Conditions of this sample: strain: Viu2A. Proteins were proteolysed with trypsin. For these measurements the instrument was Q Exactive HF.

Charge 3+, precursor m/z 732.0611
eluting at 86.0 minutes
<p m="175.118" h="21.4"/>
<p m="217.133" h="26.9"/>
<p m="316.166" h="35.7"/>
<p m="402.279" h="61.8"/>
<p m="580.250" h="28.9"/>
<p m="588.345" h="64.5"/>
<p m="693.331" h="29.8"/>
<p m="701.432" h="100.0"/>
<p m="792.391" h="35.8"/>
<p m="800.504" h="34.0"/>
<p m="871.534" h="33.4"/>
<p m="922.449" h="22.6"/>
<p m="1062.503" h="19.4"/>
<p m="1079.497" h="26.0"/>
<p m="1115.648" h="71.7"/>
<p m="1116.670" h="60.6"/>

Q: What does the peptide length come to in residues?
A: Residues: 21.

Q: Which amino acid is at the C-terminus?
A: R (arginine).

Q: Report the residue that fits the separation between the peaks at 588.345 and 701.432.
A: The two peaks differ by 113.087; this matches leucine or isoleucine (L/I), residue mass 113.084.

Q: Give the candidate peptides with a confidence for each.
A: {"AAQHGDLVEGTPFAVIADKVR": 0.99}

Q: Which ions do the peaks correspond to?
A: {"175.118": "y(1)", "316.166": "internal PFA", "402.279": "y(3)", "580.250": "b(6)", "588.345": "y(5)", "693.331": "b(7)", "701.432": "y(6)", "792.391": "b(8)", "800.504": "y(7)", "871.534": "y(8)", "1062.503": "b(11)-NH3", "1079.497": "b(11)", "1115.648": "y(10)"}

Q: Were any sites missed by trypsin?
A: The chain stayed uncut after K19, which makes 1.

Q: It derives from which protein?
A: Protein GrpE (grpE, A0AAJ5VAQ6, Microbacterium maritypicum), residues 131 to 151; number of other genes with the same peptide: 1.

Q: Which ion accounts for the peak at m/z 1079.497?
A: Ion b(11) is the peak at m/z 1079.497: the first 11 residues (AAQHGDLVEGT), charge 1+.

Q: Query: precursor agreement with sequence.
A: The theoretical m/z is 732.0587, which gives an error of +3.3 ppm.